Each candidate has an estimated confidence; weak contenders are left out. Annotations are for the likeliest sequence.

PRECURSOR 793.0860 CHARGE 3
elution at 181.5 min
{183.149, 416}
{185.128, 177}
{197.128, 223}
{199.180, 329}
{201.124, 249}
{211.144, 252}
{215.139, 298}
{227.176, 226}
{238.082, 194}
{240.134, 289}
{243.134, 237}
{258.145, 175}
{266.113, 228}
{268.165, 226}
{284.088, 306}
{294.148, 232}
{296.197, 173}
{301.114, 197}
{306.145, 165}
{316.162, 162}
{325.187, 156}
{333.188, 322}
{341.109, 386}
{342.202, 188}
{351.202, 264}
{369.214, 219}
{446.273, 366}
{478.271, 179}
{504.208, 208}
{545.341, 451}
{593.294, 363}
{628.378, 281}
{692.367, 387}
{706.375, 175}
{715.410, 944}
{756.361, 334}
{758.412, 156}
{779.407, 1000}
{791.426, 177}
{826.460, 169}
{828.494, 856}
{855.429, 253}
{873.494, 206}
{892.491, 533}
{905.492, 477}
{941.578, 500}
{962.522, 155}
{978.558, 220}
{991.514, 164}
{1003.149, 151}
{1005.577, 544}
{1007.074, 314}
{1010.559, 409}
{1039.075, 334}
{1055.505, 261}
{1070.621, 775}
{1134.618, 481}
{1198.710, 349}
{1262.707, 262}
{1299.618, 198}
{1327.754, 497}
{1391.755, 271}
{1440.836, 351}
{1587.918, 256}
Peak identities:
| m/z | ion |
|---|---|
| 333.188 | y3 |
| 446.273 | y4 |
| 545.341 | y5 |
| 779.407 | y7 |
| 892.491 | y8 |
| 1005.577 | y9 |
| 1134.618 | y10 |
| 1262.707 | y11 |
| 1391.755 | y12 |
| 826.460 | y14²⁺ |
| 905.492 | y16²⁺ |
| 1010.559 | y18²⁺ |
| 1039.075 | y19²⁺ |
| 301.114 | b3 |
| 316.162 | y3-NH3 |
| 628.378 | y6-CH4SO |
| 715.410 | y7-CH4SO |
| 828.494 | y8-CH4SO |
| 941.578 | y9-CH4SO |
| 1070.621 | y10-CH4SO |
| 1198.710 | y11-CH4SO |
| 1327.754 | y12-CH4SO |
| 1440.836 | y13-CH4SO |
| 1587.918 | y14-CH4SO |
| 873.494 | y16-CH4SO²⁺ |
| 978.558 | y18-CH4SO²⁺ |
| 1007.074 | y19-CH4SO²⁺ |
| 284.088 | b3-NH3 |
| 341.109 | b4-NH3 |
| 268.165 | GPL internal |
| 306.145 | SAF internal |
| 369.214 | PLSA internal |
Sequence: GNEGPLSAFLEKELLSM(+15.99)VITGR (confident, 99%)
Mods: oxidation on M17; Molecular formula: C104H173N27O34S; Share of listed intensity explained: 63%; Bond coverage: 13 of 21; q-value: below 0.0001; Protein: Phenylalanine--tRNA ligase beta subunit (pheT, Q8KEF9); Organism: Chlorobaculum tepidum

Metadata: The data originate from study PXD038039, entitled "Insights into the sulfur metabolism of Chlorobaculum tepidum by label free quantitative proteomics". The analysed material came from Chlorobaculum tepidum TLS. The sample: material: whole cell lysate; time: 40 hours post incubation. The proteins underwent trypsin digestion. Note that fragmentation was by HCD.